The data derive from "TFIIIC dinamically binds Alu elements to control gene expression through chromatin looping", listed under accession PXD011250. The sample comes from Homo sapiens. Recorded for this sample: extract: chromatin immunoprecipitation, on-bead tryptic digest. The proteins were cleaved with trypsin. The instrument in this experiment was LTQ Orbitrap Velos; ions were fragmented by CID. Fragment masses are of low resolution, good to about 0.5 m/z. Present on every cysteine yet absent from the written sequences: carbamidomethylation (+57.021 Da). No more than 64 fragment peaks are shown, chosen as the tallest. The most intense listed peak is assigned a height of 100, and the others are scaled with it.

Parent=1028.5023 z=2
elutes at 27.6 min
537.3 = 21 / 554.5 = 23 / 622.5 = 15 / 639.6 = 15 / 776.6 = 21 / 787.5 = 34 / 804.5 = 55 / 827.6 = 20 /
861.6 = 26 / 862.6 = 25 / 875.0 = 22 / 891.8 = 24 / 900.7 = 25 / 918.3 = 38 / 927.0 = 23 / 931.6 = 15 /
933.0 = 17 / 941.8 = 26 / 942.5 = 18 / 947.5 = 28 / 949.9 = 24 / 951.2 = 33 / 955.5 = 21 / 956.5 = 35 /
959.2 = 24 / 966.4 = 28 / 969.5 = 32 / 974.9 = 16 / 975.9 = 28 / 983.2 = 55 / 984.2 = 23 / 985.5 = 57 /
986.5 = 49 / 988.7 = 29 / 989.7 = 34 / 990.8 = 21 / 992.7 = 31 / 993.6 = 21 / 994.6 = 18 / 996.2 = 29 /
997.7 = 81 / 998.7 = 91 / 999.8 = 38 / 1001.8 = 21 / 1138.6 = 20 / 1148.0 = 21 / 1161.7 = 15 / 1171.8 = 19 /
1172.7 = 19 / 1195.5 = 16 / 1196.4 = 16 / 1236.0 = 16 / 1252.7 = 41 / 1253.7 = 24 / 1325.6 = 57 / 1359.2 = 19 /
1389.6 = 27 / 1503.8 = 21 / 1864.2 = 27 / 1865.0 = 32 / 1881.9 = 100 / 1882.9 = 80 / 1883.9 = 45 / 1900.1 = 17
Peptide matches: {"RVLGQLHGGPSSCSATGTN[+0.9840]R": 0.85}
Elemental formula: C82H138N30O30S; Precursor mass error: -0.7 ppm; Share of listed intensity explained: 30%; Bond coverage: 7 of 19; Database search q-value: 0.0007; Protein match: Protease 1 (P15636); Position in protein: 409-428; Protein's organism: Achromobacter lyticus
Peaks accounted for: 537.3 -> b5-NH3, 554.5 -> b5, 776.6 -> a7, 787.5 -> b7-NH3, 804.5 -> b7, 861.6 -> b8, 900.7 -> b9-H2O or y18++, 918.3 -> b9, 1138.6 -> y11, 1161.7 -> a12, 1195.5 -> y12, 1252.7 -> y13, 1253.7 -> y13 isotope, 1389.6 -> y14, 1881.9 -> b19, 1882.9 -> b19 isotope, 1900.1 -> y19